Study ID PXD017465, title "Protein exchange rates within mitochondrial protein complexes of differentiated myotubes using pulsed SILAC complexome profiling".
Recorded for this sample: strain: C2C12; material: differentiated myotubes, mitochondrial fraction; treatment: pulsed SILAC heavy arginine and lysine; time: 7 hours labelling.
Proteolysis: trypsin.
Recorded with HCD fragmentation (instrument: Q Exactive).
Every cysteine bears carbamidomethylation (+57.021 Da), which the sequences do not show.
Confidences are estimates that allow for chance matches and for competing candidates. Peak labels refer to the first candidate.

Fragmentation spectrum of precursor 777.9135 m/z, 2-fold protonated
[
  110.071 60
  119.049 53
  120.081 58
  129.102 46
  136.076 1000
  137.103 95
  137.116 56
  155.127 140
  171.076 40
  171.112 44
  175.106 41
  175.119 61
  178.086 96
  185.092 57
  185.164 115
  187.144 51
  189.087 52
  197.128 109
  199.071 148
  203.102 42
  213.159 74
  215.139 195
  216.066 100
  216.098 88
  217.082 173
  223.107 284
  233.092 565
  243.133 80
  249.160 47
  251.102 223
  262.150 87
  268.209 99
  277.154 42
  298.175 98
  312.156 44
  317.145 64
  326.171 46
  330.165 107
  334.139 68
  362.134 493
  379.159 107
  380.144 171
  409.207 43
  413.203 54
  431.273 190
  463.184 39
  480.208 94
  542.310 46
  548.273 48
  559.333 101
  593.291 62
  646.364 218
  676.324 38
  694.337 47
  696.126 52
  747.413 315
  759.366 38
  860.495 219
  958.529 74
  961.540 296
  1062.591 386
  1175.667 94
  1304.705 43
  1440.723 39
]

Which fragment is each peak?
imm(Y) at 136.08, b2-18 at 233.09, b3-18 at 362.13, y9 at 1062.59, y6 at 747.41, y8 at 961.54, a2 at 223.11, b2 at 251.10, y7 at 860.50, y5 at 646.36, LT internal at 215.14, y3 at 431.27, SE internal at 217.08, b3 at 380.14, SE-18 internal at 199.07, y1 at 155.13, LT-18 internal at 197.13, SQY internal at 379.16, SEL internal at 330.17, y4 at 559.33, y2 at 268.21, TSQY internal at 480.21, y10 at 1175.67, SQ internal at 216.10, EL internal at 243.13, TSQ internal at 317.15, TT-18 internal at 185.09, y1-18 at 137.12, TS internal at 189.09, LT-28 internal at 187.14, YI-28 internal at 249.16, y4-17 at 542.31, SEL-18 internal at 312.16, y11 at 1304.71, TT internal at 203.10, YI internal at 277.15, TT-28 internal at 175.11, TS-18 internal at 171.08

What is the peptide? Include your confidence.
YSELTTLTSQYIK(+8)
Conf.: 0.99

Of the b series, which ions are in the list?
b2 and b3.